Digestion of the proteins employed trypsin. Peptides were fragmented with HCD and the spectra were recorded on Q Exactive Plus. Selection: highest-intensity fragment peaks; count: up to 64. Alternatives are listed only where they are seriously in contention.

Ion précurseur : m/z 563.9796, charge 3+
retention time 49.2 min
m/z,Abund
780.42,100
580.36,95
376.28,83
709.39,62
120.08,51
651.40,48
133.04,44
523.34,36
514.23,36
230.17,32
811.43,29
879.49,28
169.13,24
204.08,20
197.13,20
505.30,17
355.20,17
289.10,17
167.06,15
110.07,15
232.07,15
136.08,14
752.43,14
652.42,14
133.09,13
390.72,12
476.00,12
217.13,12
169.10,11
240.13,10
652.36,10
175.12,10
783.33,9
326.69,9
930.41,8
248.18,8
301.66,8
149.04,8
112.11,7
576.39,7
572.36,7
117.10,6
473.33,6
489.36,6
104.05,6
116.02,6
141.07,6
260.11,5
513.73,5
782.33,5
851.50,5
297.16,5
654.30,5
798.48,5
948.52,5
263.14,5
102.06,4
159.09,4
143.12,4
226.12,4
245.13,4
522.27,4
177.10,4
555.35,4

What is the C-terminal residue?
Lysine, i.e. K.

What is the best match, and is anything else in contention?
  (tmt)-GFAFGAVC(cam)AGFK(tmt) [very high, 99%]

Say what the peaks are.
* 120.08 = imm F
* 133.04 = imm C(cam)
* 204.08 = internal-C(cam)A-28
* 230.17 = cleaved tag
* 232.07 = internal-C(cam)A
* 260.11 = internal-VC(cam)
* 289.10 = internal-C(cam)AG
* 376.28 = y_1
* 505.30 = b_3
* 523.34 = y_2
* 580.36 = y_3
* 651.40 = y_4
* 652.36 = b_4
* 709.39 = b_5
* 752.43 = a_6
* 780.42 = b_6
* 811.43 = y_5
* 851.50 = a_7
* 879.49 = b_7

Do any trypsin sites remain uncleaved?
None present.

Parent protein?
Arginine biosynthesis bifunctional protein ArgJ (argJ, A0ABX6NF04), residues 7 to 18.

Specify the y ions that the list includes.
y1, y2, y3, y4 and y5.

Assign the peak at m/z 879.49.
The signal at m/z 879.49 corresponds to b_7, namely the first 7 residues (GFAFGAV), charge 1+.